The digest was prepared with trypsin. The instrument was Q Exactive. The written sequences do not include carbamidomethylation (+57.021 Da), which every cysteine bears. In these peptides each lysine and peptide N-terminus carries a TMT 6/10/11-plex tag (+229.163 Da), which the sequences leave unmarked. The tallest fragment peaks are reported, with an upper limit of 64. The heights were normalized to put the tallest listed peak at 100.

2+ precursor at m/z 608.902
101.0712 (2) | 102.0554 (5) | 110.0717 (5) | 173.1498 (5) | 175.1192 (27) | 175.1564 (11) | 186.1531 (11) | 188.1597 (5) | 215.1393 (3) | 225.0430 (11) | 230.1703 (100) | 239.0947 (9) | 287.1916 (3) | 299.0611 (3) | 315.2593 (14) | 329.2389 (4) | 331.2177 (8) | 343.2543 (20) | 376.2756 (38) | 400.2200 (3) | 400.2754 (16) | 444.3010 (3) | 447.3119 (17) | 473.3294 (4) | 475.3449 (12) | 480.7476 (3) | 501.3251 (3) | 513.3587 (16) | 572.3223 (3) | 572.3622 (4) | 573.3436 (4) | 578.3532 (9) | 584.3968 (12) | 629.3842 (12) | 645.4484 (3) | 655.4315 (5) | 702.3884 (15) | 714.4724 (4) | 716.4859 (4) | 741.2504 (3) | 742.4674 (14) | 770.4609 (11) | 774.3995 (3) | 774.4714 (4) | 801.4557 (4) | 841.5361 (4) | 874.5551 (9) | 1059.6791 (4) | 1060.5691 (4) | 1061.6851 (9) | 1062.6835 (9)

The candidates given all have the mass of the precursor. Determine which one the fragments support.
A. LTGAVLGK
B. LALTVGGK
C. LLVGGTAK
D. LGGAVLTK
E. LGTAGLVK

E

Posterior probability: 0.99
Labelled peaks:
- whole tag, 230.1703
- a1, 315.2593
- b1, 343.2543
- y1, 376.2756
- b2, 400.2754
- a3, 473.3294
- y2, 475.3449
- b3, 501.3251
- b4, 572.3622
- b5, 629.3842
- y4, 645.4484
- a6, 714.4724
- y5, 716.4859
- b6, 742.4674
- b7, 841.5361
- y7, 874.5551
Probably mixed in: GILAADESTGTMAK/3 at m/z 608.34, with y2 447.3119, b3 513.3587, y3 578.3532, b4 584.3968, b5 655.4315, b6 770.4609